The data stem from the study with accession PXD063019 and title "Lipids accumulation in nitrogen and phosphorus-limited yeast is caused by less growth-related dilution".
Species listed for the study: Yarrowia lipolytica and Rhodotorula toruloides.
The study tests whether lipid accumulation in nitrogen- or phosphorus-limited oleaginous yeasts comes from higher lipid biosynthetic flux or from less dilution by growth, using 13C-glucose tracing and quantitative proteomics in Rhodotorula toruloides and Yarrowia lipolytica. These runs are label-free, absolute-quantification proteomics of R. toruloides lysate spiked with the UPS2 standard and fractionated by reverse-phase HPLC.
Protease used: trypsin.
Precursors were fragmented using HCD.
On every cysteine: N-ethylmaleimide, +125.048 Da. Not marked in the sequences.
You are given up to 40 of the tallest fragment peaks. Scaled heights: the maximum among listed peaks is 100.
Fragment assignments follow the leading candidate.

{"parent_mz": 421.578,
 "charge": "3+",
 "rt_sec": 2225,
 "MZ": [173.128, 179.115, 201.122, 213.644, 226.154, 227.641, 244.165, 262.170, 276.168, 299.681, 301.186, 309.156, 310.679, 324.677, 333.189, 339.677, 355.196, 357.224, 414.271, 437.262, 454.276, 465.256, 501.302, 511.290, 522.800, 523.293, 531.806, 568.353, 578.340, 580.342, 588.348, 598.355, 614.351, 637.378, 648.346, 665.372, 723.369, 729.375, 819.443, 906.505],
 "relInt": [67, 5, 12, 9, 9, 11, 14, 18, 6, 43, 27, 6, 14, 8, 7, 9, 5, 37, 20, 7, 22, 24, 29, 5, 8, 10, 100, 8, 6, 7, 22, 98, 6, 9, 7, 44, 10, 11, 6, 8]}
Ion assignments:
244.17	y(2) +PK
301.19	y(3) +G
414.27	y(4) +L
501.30	y(5) +S
598.36	y(6) +P
299.68	y(6)^2+
906.51	y(9) +PPN
531.81	y(10)^2+ +R
588.35	y(11)^2+ +L
201.12	b(2) +SL
357.22	b(3) +R
179.12	b(3)^2+
454.28	b(4) +P
227.64	b(4)^2+
276.17	b(5)^2+ +P
665.37	b(6) +N
333.19	b(6)^2+
226.15	y(2)-18
580.34	y(6)-18
522.80	y(10)-18^2+
523.29	y(10)-17^2+
648.35	b(6)-17
324.68	b(6)-17^2+
173.13	a(2)
637.38	a(6)
309.16	PPN internal
355.20	PSLG internal
465.26	RPPN internal
Candidate sequences:
#1 SLRPPNPSLGPK [99%]
Monoisotopic mass: 1261.7143 Da
Bonds covered: 10 of 11
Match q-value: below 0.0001
Neutral mass: 1261.712 Da